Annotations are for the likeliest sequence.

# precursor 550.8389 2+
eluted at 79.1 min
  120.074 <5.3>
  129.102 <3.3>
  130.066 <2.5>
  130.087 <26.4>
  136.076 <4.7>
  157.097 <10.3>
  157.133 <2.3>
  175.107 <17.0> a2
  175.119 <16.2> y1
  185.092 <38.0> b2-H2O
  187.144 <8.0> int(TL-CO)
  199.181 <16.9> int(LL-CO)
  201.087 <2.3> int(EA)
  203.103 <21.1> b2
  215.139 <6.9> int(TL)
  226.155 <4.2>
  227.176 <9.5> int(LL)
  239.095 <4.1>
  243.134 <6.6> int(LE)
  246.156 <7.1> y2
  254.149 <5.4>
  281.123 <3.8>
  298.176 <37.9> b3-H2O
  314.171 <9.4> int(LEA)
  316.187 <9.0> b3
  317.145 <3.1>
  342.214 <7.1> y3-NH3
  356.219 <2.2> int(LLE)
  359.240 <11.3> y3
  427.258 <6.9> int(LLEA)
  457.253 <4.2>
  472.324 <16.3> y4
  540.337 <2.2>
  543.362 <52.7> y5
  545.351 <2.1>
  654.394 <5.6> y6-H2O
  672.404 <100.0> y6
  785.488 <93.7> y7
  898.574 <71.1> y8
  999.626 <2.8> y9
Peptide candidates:
1) TTLLEAILAR - 99%
Modified residues: none
Chemical formula: C49H89N13O15
Calculated mass: 1099.6601 Da
Precursor error: +2.8 ppm
Order not shown by the fragments: none

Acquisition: The digesting enzyme was trypsin. Spectrometer: Q Exactive.